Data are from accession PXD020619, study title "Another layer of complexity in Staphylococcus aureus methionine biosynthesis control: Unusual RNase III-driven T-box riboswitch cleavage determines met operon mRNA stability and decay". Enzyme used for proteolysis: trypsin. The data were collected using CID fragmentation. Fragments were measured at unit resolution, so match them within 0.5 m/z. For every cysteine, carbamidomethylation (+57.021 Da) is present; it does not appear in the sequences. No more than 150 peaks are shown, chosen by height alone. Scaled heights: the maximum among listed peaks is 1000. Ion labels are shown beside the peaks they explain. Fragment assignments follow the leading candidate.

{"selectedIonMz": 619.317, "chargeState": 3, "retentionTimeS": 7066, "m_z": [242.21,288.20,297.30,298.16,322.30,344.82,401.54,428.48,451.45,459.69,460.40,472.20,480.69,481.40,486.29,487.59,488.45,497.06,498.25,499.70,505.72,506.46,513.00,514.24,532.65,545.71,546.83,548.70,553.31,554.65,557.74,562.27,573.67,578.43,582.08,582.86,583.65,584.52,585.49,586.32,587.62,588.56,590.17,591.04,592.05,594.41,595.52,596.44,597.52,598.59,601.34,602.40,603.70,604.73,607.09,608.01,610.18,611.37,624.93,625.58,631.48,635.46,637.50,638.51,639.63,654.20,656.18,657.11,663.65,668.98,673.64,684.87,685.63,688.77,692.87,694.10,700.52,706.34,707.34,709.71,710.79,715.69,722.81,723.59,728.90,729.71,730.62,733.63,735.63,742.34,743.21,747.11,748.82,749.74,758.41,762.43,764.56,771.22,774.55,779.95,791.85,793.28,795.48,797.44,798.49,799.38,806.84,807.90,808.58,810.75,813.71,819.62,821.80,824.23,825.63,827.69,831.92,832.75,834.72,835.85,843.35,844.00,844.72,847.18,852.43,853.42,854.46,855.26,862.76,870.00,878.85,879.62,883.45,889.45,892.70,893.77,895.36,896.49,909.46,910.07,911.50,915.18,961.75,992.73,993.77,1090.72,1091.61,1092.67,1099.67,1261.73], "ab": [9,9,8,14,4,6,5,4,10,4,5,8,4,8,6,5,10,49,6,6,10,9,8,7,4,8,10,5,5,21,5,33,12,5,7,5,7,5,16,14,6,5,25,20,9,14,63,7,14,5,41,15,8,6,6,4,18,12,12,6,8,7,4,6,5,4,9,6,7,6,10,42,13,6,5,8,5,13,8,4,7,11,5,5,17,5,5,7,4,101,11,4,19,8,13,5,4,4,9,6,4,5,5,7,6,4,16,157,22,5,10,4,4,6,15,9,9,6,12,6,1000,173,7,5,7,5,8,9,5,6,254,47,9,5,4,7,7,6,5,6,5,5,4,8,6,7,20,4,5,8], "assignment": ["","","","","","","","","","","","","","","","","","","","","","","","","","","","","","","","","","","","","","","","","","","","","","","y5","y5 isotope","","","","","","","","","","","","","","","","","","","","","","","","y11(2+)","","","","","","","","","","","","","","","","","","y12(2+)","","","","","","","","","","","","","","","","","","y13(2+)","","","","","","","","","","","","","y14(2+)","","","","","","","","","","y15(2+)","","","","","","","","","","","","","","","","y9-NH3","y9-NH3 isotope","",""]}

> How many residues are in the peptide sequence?
A total of 16 residues.

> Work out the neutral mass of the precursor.
The value is 1854.929 Da, the product of (m/z − 1.00728) and 3.

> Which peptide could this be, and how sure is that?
{"VAAMDFIFK[+8.0142]DDPAELR[+10.0083]": "99%"}

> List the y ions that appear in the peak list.
y5, y11, y12, y13, y14 and y15.

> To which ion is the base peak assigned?
Assignment for m/z 843.35: y14(2+), i.e. the last 14 residues (AMDFIFKDDPAELR), charge 2+.